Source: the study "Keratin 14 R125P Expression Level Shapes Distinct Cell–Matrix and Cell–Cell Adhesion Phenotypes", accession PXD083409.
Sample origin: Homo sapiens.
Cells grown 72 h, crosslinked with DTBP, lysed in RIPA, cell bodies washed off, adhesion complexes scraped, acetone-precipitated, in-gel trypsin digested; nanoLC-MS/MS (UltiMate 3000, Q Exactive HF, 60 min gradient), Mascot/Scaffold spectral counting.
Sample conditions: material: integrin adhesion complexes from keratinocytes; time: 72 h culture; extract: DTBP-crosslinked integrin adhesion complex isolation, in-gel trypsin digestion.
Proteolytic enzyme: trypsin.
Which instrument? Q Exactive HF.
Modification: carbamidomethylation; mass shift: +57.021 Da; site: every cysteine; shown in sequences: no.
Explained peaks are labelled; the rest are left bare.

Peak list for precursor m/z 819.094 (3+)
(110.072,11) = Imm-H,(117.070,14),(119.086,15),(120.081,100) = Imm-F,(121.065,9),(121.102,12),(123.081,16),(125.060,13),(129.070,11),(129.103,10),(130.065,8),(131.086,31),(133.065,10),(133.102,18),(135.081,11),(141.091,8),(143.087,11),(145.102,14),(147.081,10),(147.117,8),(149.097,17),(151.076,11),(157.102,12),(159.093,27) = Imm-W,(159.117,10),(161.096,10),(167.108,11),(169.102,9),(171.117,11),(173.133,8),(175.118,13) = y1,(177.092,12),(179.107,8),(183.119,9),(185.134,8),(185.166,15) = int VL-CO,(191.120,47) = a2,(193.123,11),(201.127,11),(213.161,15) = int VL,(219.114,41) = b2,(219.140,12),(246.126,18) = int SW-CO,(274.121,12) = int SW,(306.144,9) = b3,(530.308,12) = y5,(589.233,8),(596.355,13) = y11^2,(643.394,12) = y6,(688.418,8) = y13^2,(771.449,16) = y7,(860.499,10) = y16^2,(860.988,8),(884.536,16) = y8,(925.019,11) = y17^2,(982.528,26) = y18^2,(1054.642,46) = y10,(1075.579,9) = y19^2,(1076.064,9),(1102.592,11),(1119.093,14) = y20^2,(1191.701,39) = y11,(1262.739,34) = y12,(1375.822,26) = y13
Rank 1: FASWDEMNVLAHGLLQLGQGLR
Confidence: 99%
Modifications: none
Theoretical neutral mass: 2454.2478 Da
Explained intensity: 58%
Cleavages seen: 14 of 21
Neutral mass: 2454.260 Da
Order not fixed by the main ion series: F1-A2, M7-V9, G13-L14, G18-L21